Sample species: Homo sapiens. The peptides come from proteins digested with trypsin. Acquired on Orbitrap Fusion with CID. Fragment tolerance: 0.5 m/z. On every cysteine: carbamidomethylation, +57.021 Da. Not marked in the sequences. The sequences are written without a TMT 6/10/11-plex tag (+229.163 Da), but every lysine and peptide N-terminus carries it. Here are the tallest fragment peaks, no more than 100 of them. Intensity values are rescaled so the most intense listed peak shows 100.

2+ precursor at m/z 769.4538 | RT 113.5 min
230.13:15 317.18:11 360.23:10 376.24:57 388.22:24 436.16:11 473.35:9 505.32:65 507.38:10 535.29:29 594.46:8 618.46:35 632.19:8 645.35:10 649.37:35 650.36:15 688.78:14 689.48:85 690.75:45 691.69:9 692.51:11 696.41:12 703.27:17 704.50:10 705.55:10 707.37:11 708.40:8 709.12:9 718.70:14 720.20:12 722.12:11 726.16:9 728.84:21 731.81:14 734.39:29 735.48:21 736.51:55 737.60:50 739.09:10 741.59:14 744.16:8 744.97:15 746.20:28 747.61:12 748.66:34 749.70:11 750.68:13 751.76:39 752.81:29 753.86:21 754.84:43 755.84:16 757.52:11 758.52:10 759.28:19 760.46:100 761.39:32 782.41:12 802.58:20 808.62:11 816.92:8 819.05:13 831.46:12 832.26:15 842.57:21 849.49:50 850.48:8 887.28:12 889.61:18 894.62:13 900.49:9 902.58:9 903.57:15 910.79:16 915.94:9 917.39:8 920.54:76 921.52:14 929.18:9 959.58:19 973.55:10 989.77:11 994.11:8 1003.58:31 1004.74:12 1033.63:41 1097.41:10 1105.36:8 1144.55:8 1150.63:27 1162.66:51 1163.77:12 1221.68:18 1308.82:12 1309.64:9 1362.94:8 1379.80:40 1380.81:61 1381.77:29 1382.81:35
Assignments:
y1: 376.24
y2: 505.32
y3: 618.46
y4: 689.48
y5: 802.58
y6: 889.61
y7: 1003.58
y8: 1150.63
y9: 1221.68
b1: 317.18
b2: 388.22
b3: 535.29
b4: 649.37
b5: 736.51
b6: 849.49
b7: 920.54
b8: 1033.63
b9: 1162.66
b6-H2O: 831.46
b7-H2O: 902.58
b9-H2O: 1144.55
a2: 360.23
a3: 507.38
precursor-H2O²⁺: 760.46
b4 iso1: 650.36
b6 iso1: 850.48
b7 iso1: 921.52
y7 iso1: 1004.74
b9 iso1: 1163.77
Hits:
1. SAFNSIAIEK (almost certain)
Mods: only the fixed ones
Elemental formula: C64[13C]8H118N14[15N]2O20
Monoisotopic mass: 1536.8917 Da
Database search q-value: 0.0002
Source protein: Oxysterol-binding protein-related protein 6 (OSBPL6, Q9BZF3)
Neutral mass: 1536.893 Da
Order taken from the database: none